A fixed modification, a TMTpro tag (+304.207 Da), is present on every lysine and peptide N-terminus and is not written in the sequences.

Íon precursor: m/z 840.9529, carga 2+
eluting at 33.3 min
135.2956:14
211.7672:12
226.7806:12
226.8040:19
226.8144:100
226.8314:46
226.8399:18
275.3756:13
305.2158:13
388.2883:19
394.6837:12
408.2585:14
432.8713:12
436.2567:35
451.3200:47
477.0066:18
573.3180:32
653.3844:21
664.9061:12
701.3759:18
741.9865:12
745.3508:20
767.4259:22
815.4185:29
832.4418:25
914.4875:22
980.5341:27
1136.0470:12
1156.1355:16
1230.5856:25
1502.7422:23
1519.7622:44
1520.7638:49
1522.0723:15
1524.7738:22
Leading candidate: MHQNVNSDK
Estimated confidence: 99%
Modified residues: only the fixed ones
Formula: C58[13C]14H119N17[15N]4O22S
Bond coverage: 7 of 8
Taxon: Bdellovibrio bacteriovorus
Observed mass: 1679.891 Da
Assigned peaks:
451.3200  y1
436.2567  b1
573.3180  b2
815.4185  b4
980.5341  y6
832.4418  prec-NH3++
1230.5856  b8
767.4259  y4
914.4875  b5
653.3844  y3
701.3759  b3
408.2585  a1
305.2158  whole tag

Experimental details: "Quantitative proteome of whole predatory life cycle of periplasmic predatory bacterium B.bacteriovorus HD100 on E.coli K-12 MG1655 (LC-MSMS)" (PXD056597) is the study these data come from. The specimen is from Bdellovibrio bacteriovorus HD100. Recorded for this sample: strain: HD100 and K-12 MG1655; material: cell pellet; genotype: wild type; medium: Ca/HEPES buffer. Protease for the digest: trypsin. The mass spectrometer used for acquisition was Orbitrap Fusion Lumos.